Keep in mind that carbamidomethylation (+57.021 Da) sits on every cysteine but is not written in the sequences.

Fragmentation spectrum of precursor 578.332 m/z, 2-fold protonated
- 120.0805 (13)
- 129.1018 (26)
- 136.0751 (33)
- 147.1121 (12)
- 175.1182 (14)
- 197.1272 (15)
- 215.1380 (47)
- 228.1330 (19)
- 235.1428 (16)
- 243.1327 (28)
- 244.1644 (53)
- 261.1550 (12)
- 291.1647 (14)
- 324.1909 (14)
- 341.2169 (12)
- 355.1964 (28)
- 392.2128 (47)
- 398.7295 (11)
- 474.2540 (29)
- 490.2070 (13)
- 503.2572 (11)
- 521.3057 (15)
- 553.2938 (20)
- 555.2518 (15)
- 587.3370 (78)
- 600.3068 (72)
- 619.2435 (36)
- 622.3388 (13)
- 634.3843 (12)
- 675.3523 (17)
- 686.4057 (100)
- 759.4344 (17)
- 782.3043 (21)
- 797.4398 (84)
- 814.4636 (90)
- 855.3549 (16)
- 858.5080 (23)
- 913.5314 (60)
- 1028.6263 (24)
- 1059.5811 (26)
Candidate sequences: {"ELVQVLTEPK": 0.99}
Formula: C52H90N12O17
Explained intensity: 57%
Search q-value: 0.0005
Protein match: Clp ATPase C-terminal domain-containing protein (PPAR00522_LOCUS21883, A0A7S0VM34)
Residues the ladder does not order: E1-L2, T7-E8
What each peak is: 129.10 (y1-H2O), 147.11 (y1), 215.14 (a2), 228.13 (internal-VQ), 243.13 (b2), 244.16 (y2), 324.19 (b3-H2O), 341.22 (internal-LVQ), 355.20 (y3-H2O), 398.73 (y7-H2O(2+)), 474.25 (y4), 587.34 (y5), 686.41 (y6), 797.44 (y7-NH3), 814.46 (y7), 913.53 (y8)

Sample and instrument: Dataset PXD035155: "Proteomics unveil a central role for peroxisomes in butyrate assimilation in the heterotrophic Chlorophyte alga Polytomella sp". Sample source (organism): Polytomella sp. SAG 198.80. Conditions of this sample: strain: SAG 198.80; material: cells; medium: HBP medium with butyrate (1 gC/L); time: exponential growth phase. Protein cleavage by trypsin. For these measurements the instrument was Q Exactive HF.